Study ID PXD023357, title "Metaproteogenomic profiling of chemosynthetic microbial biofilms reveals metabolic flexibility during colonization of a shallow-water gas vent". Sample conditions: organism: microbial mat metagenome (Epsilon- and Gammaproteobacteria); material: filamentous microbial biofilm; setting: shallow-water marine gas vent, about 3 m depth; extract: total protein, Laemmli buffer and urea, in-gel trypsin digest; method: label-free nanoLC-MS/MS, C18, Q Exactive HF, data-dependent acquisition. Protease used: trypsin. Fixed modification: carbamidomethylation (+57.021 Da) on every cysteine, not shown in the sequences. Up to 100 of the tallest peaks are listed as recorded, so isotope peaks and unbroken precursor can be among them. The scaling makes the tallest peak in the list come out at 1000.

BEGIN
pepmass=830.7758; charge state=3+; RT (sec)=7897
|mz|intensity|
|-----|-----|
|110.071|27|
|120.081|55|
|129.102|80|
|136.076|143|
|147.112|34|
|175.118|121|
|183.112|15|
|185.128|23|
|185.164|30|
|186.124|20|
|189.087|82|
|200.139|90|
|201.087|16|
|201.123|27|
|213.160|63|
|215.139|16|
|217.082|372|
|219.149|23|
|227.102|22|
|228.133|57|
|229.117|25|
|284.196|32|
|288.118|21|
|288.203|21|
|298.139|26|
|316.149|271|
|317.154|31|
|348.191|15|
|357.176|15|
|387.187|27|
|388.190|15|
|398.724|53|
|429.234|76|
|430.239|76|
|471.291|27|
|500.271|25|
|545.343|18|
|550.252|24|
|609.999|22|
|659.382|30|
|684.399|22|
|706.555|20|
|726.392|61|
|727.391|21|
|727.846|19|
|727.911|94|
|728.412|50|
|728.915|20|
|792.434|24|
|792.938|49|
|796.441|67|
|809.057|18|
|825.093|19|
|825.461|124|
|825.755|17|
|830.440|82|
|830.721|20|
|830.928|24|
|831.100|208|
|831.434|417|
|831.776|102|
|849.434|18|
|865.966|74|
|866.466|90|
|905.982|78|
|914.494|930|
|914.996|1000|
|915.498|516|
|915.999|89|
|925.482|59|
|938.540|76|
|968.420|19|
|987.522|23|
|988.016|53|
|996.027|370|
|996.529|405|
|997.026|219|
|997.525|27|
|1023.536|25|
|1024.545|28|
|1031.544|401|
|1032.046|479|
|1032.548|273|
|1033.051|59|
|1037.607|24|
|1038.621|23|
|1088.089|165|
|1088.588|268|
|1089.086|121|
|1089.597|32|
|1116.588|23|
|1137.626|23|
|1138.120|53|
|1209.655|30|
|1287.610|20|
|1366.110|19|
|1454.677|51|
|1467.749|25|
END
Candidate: SEVIAYPFESGYAITLAHPLRR
How sure: very likely
PTMs: none
Chemical formula: C115H176N30O32
Calculated mass: 2489.3067 Da
Bond coverage: 10 of 21
Order not shown by the fragments: S1-E2, G11-R21
Ion assignments: y1 175.12 | y12^2 684.40 | y13^2 727.91 | y14^2 792.43 | y15^2 865.97 | y16^2 914.49 | y17^2 996.03 | y18^2 1031.54 | y19^2 1088.09 | y20^2 1137.63 | b2 217.08 | b3 316.15 | b4 429.23 | b5 500.27 | y16-NH3^2 905.98 | y17-NH3^2 987.52 | b3-H2O 298.14 | a2 189.09 | prec-NH3^3 825.09 | int IA 185.13 | int VI-CO 185.16 | int EV-CO 201.12 | int VI 213.16 | int IT 215.14 | int EV 229.12 | int VIA 284.20 | int IAY 348.19 | Imm-H 110.07 | Imm-F 120.08 | Imm-Y 136.08 | b3 isotope 317.15 | y13^2 isotope 728.41 | y13^2 2nd isotope 728.92 | y15^2 isotope 866.47 | y16^2 isotope 915.00 | y16^2 2nd isotope 915.50 | y16^2 3rd isotope 916.00 | y17-NH3^2 isotope 988.02 | y17^2 isotope 996.53 | y17^2 2nd isotope 997.03 | y17^2 3rd isotope 997.53 | y18^2 isotope 1032.05 | y18^2 2nd isotope 1032.55 | y18^2 3rd isotope 1033.05 | y19^2 isotope 1088.59 | y19^2 2nd isotope 1089.09 | y19^2 3rd isotope 1089.60 | y20^2 isotope 1138.12